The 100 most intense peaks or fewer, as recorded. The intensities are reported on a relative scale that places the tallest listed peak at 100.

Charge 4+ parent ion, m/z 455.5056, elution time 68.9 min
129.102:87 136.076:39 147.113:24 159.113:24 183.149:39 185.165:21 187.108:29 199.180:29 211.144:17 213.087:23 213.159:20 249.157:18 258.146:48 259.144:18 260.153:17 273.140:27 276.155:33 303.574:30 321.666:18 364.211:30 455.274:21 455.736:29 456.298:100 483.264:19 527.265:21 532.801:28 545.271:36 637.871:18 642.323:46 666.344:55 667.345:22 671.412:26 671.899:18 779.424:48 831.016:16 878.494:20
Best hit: FGKPDPIVSVIFKDEK
Probability correct: 99%
Formula: C86H135N19O24 | Precursor mass error: +0.3 ppm | Explained intensity: 65% | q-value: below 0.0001 | Protein: Myoferlin (MYOF, F1N3I4) | Species: Bos taurus
Annotation:
- y1-18, 129.10
- y1, 147.11
- int. VS-28, 159.11
- int. PI-28, 183.15
- int. IV-28, 185.17
- int. VS, 187.11
- int. PI, 211.14
- int. PD, 213.09
- int. IV, 213.16
- y2-18, 258.15
- b5(2+), 273.14
- y2, 276.16
- b6(2+), 321.67
- y8(2+), 483.26
- b5-18, 527.27
- y9(2+), 532.80
- b5, 545.27
- y11(2+), 637.87
- b6, 642.32
- y5, 666.34
- y5 iso1, 667.35
- y6, 779.42
- y7, 878.49

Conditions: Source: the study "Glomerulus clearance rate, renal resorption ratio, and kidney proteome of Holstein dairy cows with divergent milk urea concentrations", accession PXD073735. The sample was obtained from Bos taurus. Sample conditions: strain: German Holstein; material: kidney cortex and medulla; medium: total mixed ration, 15% crude protein. Protein cleavage by trypsin. Data were collected on Q Exactive HF.